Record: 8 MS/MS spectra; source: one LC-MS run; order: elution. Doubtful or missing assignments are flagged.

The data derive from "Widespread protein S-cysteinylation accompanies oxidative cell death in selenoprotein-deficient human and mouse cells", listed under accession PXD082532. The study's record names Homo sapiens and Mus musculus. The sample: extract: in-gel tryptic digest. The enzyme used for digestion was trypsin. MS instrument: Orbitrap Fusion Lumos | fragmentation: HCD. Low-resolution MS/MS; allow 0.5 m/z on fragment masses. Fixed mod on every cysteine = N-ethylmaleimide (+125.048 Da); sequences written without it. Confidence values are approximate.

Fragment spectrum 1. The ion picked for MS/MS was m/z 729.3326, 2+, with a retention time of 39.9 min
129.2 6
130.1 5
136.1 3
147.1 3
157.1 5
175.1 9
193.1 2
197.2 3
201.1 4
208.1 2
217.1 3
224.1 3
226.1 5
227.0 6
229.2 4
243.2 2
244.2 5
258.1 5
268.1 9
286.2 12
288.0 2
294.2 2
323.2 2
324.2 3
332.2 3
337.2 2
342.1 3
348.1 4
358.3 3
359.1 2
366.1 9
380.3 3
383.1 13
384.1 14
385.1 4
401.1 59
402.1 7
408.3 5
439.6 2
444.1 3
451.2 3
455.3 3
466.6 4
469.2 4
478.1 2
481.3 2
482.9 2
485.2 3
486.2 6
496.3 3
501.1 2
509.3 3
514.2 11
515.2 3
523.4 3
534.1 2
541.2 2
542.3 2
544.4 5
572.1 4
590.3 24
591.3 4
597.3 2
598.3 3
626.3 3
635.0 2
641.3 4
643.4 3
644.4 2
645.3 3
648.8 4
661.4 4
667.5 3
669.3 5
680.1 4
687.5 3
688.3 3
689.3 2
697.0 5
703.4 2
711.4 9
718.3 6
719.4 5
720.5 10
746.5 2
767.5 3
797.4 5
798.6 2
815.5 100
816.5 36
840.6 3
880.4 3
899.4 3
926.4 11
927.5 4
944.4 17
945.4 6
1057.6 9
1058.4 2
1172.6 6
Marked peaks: y1 147.1; y6 590.3; y7 661.4; y8 718.3; y9 815.5; y10 944.4; y11 1057.6; y12 1172.6; b2 286.2; b3 401.1; b4 514.2; y2-NH3 201.1; y10-H2O 926.4; b2-H2O 268.1; b3-H2O 383.1; b3-NH3 384.1; b4-H2O 496.3; b5-NH3 626.3; a4 486.2; parent-H2O++ 720.5; b3-NH3 13C 385.1; b3 13C 402.1; b4 13C 515.2; y6 13C 591.3; y9 13C 816.5; y10 13C 945.4; y11 13C 1058.4
Best candidate: [+42.0106]-DQDLEPGAPSMGAK [0.60]

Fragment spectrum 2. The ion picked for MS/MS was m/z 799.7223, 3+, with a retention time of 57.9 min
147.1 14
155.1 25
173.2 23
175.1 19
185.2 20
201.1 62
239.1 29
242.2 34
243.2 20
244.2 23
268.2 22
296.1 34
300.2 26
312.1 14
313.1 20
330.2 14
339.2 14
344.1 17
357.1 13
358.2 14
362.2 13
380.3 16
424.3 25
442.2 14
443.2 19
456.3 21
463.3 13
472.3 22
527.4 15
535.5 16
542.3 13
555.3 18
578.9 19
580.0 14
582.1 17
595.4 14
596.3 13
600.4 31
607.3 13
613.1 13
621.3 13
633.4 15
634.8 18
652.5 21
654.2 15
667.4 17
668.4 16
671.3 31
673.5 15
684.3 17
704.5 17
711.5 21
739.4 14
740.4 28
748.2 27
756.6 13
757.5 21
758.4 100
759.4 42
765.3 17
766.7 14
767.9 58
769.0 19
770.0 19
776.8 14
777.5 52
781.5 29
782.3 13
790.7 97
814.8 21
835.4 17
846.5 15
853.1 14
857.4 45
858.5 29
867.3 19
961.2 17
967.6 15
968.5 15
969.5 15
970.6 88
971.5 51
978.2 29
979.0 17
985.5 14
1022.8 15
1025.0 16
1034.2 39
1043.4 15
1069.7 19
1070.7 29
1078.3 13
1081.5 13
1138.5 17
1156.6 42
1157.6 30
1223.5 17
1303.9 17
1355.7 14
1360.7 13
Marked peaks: y1 147.1; y4 362.2; y5 463.3; y6 600.4; y7 671.3; y8 758.4; y9 857.4; y10 970.6; y11 1069.7; y11++ 535.5; y12 1156.6; y12++ 578.9; y18++ 978.2; b2 201.1; b4 442.2; b17++ 967.6; y8-H2O 740.4; b3-H2O 296.1; b10-NH3 1223.5; a2 173.2; y8 13C 759.4; y9 13C 858.5; y10 13C 971.5; y12 13C 1157.6
Best candidate: EAIQCVDNNQSVLVSAHTSAGK picked at isotope +1 [0.95]
Modified residues: only the fixed ones; Backbone bonds with an ion: 12 of 21

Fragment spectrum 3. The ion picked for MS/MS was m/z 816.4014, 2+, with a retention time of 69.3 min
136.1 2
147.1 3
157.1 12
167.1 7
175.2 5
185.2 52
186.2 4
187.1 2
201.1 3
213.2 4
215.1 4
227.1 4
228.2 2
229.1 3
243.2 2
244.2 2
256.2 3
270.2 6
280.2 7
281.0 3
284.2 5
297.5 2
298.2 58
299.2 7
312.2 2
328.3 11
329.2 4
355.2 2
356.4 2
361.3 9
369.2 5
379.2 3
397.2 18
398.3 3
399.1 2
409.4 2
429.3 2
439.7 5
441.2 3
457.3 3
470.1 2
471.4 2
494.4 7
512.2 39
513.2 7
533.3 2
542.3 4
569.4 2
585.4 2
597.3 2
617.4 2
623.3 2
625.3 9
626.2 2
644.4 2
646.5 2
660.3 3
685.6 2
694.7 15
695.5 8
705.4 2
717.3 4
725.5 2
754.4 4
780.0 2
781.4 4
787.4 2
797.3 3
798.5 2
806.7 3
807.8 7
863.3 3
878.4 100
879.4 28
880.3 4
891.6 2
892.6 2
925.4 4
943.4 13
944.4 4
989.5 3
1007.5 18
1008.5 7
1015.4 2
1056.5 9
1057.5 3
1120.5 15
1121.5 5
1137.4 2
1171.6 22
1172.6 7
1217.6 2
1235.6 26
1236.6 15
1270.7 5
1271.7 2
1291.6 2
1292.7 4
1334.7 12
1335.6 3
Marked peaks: y1 175.2; y3 361.3; y5 623.3; y7 781.4; y8 878.4; y9 1007.5; y10 1120.5; y11 1235.6; y12 1334.7; b2 185.2; b3 298.2; b4 397.2; b5 512.2; b6 625.3; b7 754.4; y2-H2O 256.2; y9-H2O 989.5; y11-H2O 1217.6; b2-H2O 167.1; b3-H2O 280.2; b4-H2O 379.2; a3 270.2; a4 369.2; a6 597.3; a2 or y1-H2O 157.1; b4 13C 398.3; b5 13C 513.2; b6 13C 626.2; y8 13C 879.4; y9 13C 1008.5; y10 13C 1121.5; y11 13C 1236.6; y12 13C 1335.6
Best candidate: [+42.0106]-AALVDLEPGTM[+15.9949]DSVR [0.85]
Modified residues: acetylation on the N-terminus and oxidation on M11; Backbone bonds with an ion: 10 of 14

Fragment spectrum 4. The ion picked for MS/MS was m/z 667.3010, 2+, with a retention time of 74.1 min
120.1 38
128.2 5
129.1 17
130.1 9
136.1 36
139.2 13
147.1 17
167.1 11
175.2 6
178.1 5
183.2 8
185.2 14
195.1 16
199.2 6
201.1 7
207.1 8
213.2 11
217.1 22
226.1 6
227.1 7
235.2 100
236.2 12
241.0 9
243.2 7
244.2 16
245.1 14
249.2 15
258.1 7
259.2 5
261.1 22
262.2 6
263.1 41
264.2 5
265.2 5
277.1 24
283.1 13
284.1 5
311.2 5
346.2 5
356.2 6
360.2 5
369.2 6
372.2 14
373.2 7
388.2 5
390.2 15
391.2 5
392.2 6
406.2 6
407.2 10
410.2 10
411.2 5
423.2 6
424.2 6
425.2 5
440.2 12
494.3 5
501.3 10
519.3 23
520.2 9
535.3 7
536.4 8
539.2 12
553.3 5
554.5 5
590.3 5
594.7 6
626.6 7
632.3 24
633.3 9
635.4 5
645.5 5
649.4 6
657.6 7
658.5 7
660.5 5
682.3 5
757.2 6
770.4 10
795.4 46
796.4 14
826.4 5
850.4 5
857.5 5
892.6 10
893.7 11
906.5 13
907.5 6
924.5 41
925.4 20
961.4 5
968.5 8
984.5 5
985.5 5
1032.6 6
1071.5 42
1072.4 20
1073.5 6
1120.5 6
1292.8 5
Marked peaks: y1 147.1; y2 261.1; y3 390.2; y4 519.3; y5 632.3; y6 795.4; y7 924.5; y8 1071.5; b2 263.1; b3 410.2; b4 539.2; b8 1073.5; y1-H2O 129.1; y2-H2O 243.2; y2-NH3 244.2; y3-H2O 372.2; y4-H2O 501.3; y7-H2O 906.5; b3-H2O 392.2; a2 235.2; Imm-F 120.1; Imm-Y 136.1; y3 13C 391.2; y4 13C 520.2; y5 13C 633.3; y6 13C 796.4; y7 13C 925.4; y8 13C 1072.4
Best candidate: [+42.0106]-GYFEYIEENK [0.75]

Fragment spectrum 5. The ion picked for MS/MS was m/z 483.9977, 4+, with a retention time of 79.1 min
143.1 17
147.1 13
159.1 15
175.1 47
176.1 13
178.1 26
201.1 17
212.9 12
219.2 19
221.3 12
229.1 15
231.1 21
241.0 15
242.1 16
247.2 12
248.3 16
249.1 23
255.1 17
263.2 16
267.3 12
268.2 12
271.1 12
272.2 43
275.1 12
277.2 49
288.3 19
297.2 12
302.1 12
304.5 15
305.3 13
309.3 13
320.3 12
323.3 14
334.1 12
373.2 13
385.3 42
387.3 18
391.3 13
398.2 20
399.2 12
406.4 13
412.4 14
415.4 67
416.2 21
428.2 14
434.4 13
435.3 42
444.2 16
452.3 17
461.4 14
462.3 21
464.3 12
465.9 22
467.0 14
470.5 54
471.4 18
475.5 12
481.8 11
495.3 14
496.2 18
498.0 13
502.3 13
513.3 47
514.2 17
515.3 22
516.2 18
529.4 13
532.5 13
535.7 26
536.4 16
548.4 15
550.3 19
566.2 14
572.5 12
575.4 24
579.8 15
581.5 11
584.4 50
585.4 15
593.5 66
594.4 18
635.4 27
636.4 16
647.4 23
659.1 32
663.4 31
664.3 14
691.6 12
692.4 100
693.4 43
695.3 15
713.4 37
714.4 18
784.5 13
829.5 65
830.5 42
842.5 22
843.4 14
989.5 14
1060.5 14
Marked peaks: y1 175.1; y2 288.3; y3 435.3; y4 548.4; y5 635.4; y6 692.4; y7 829.5; y7++ 415.4; y10++ 593.5; y11++ 659.1; b4-H2O 452.3; y7 13C 830.5
Best candidate: [+42.0106]-LKGEM[+15.9949]MDLQHGSLFLR [0.60] or [+42.0106]-LKGEMM[+15.9949]DLQHGSLFLR [0.20]
Protein: L-lactate dehydrogenase A chain (LDHA, P00338); Protein's organism: Homo sapiens

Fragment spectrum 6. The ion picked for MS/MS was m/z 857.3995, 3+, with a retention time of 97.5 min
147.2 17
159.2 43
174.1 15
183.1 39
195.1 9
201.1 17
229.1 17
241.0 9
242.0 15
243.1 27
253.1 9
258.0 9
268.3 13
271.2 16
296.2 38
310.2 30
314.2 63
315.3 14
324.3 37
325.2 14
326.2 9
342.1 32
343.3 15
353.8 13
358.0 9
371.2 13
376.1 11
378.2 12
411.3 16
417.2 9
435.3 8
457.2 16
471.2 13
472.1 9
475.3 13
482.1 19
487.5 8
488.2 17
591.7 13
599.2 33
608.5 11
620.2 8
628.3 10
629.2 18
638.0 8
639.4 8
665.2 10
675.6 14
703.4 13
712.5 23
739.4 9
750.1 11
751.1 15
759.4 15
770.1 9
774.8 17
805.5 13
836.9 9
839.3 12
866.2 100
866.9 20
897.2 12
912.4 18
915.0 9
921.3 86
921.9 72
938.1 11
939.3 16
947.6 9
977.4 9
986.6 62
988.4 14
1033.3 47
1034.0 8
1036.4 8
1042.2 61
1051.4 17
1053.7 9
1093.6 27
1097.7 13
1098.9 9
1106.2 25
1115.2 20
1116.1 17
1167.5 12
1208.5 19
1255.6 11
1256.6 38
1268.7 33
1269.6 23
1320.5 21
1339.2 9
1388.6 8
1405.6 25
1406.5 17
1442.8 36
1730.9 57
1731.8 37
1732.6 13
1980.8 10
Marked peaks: y1 147.2; y2 310.2; y3 411.3; y4 482.1; y8 1053.7; y9 1167.5; y10 1268.7; y11 1405.6; y11++ 703.4; y14 1730.9; y14++ 866.2; y16++ 986.6; y18++ 1115.2; y19++ 1208.5; b2 342.1; b3 471.2; b4 599.2; b5 712.5; b12++ 759.4; y18-H2O++ 1106.2; b2-H2O 324.3; a2 314.2; Imm-W 159.2; y10 13C 1269.6; y11 13C 1406.5; y14 13C 1731.8
Best candidate: [+42.0106]-IWEQIQPDLHTNDECVATYK [0.80]

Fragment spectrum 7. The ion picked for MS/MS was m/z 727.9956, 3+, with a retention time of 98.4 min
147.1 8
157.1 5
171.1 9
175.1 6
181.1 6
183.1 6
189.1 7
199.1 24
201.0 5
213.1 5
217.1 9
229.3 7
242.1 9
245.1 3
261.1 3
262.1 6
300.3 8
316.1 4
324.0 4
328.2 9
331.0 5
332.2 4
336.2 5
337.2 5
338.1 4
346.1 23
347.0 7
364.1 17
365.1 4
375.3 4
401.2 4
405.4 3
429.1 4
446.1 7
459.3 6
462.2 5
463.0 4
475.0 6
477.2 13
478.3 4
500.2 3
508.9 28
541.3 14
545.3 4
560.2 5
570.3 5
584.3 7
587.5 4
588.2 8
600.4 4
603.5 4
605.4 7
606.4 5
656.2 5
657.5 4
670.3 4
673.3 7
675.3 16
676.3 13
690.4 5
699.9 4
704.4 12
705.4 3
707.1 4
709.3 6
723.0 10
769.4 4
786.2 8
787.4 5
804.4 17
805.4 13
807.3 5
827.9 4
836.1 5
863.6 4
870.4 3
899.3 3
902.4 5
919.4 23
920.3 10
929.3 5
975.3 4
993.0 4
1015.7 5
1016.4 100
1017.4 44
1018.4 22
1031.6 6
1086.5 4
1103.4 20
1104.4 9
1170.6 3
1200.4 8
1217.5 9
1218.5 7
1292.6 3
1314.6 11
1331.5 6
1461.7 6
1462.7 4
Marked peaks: y1 175.1; y5 675.3; y6 804.4; y7 919.4; y8 1016.4; y8++ 508.9; y9 1103.4; y10 1217.5; y11 1331.5; b2 217.1; b3 364.1; b4 477.2; b5 605.4; b6 704.4; y1-H2O 157.1; y4-H2O 570.3; y11-NH3 1314.6; b2-H2O 199.1; b3-H2O 346.1; b4-H2O 459.3; a2 189.1; a3 336.2; b3 13C 365.1; b4 13C 478.3; b6 13C 705.4; y7 13C 920.3; y8 13C 1017.4; y9 13C 1104.4; y10 13C 1218.5
Best candidate: [+42.0106]-SSFLQVFNNSPDESSYYR [0.90]
Modified residues: acetylation on the N-terminus; Backbone bonds with an ion: 13 of 17; Protein: Protein transport protein Sec23A (SEC23A, Q15436); Protein's organism: Homo sapiens

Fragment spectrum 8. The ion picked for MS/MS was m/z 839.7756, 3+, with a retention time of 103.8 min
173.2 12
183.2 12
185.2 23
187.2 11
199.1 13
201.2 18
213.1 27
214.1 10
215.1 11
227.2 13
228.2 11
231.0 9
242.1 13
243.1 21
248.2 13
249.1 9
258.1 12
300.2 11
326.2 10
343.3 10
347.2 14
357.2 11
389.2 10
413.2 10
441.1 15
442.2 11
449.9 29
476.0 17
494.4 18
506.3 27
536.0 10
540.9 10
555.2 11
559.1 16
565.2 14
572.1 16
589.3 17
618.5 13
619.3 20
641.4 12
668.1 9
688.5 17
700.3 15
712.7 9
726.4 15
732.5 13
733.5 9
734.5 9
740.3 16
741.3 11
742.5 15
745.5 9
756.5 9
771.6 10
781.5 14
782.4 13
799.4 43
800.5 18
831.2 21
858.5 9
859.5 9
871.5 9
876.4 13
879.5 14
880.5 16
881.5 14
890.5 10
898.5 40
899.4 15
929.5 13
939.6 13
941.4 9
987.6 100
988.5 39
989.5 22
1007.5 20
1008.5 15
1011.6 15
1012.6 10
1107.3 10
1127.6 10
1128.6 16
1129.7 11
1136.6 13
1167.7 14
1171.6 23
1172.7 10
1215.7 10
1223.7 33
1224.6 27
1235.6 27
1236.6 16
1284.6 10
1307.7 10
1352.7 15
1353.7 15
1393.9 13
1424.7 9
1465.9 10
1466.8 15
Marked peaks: y2 248.2; y3 347.2; y5 589.3; y6 688.5; y8 890.5; y9 987.6; y9++ 494.4; y11 1235.6; y11++ 618.5; b3 357.2; b6 700.3; b7 799.4; b8 898.5; b9 1011.6; b5-NH3 555.2; b8-H2O 880.5; a2 242.1; b7 13C 800.5; b8 13C 899.4; y9 13C 988.5; b9 13C 1012.6; y11 13C 1236.6
Best candidate: [+42.0106]-LNSNTQVVLLSATM[+15.9949]PSDVLEVTK [0.60]